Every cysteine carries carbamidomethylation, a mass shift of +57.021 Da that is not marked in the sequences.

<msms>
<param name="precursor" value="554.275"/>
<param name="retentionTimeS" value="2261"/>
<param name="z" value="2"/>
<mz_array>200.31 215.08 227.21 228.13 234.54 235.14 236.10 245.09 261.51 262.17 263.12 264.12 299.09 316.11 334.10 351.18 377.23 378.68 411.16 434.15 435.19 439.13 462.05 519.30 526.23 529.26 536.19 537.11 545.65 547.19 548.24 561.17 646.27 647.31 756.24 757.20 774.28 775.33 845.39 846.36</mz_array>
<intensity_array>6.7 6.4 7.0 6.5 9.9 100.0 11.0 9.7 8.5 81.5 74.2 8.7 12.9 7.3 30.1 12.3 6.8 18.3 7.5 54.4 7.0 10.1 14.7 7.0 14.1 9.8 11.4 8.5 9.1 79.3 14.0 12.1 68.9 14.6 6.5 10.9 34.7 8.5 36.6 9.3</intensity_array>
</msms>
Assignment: DFAQVLGDSR
How sure: very high, 99%
Not ruled out: none close
PTMs: none | Formula: C47H74N14O17 | Intensity explained: 72% | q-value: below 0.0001 | Order not shown by the fragments: D1-F2, S9-R10
Peak labels:
a2	235.14
y2-17 or b2-18	245.09
y2	262.17
b3-18	316.11
b3	334.10
y3	377.23
y7-18(2+)	378.68
y4	434.15
y4 M+1	435.19
b4	462.05
y5-18	529.26
y5	547.19
y5 M+1	548.24
b5	561.17
y6	646.27
y6 M+1	647.31
y7-18	756.24
y7	774.28
y7 M+1	775.33
y8	845.39
b8	846.36

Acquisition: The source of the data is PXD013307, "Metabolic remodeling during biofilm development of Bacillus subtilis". Taxonomy: Bacillus subtilis subsp. subtilis NCIB 3610 = ATCC 6051 = DSM 10. Sample details: strain: NCIB 3610; material: pellicle biofilm cells; time: 28 h. Proteins were digested with trypsin. Peptide fragmentation: HCD. The fragment scans are low resolution (about ±0.5 m/z).